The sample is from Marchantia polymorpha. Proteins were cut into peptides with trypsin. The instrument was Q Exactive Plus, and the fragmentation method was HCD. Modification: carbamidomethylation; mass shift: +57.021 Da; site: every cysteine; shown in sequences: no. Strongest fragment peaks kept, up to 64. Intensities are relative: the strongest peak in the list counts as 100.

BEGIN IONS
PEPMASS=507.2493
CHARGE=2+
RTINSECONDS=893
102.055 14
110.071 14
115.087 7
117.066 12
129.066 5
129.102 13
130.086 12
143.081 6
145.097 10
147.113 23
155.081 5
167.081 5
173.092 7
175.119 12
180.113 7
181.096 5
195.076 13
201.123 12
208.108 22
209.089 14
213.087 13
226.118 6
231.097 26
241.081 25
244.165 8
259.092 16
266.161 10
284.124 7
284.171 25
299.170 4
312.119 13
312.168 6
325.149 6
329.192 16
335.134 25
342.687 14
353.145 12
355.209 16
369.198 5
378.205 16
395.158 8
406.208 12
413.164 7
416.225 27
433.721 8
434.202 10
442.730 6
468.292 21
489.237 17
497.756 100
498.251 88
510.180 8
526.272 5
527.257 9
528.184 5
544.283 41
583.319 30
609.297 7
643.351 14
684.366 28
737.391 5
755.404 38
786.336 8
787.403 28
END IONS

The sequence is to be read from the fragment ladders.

The precursor appears at m/z 507.2493 with charge 2+; its neutral mass is 1012.484 Da.

From the C-terminus, the y series, with water plus one proton (19.018) as its origin:
y1 147.113: +128.095 = K
y2 284.171: +137.058 = H
y3 355.209: +71.038 = A
y4 468.292: +113.083 = L/I
y5 583.319: +115.027 = D
y6 684.366: +101.047 = T
y7 755.404: +71.038 = A
Remaining mass between the last y ion and MH+: 258.09 = possibly E + E

The steps fix <gap 258.09>ATDLAHK, where a mass stands for residues that they leave open. Read L as L or I.

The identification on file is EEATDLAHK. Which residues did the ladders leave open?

Gap 258.09 -> EE (258.085)
Whole peptide: calculated 1012.483 Da, measured 1012.484.

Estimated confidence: 0.99
Peak identities:
102.055  a1
110.071  immonium H
129.102  y1-H2O
130.086  y1-NH3
145.097  AT-CO internal
147.113  y1
155.081  AT-H2O internal
173.092  AT internal
231.097  a2
241.081  b2-H2O
259.092  b2
266.161  y2-H2O
284.171  y2
312.119  b3-H2O
342.687  y6++
355.209  y3
369.198  y7-H2O++
378.205  y7++
413.164  b4-H2O
433.721  y8-H2O++
442.730  y8++
468.292  y4
583.319  y5
684.366  y6
737.391  y7-H2O
755.404  y7
Probably mixed in: QPGSVQSPGR (2+, m/z 506.76): y1 175.119, b2 226.118, y3 329.192, y4 416.225, y5 544.283, y6 643.351, y8 787.403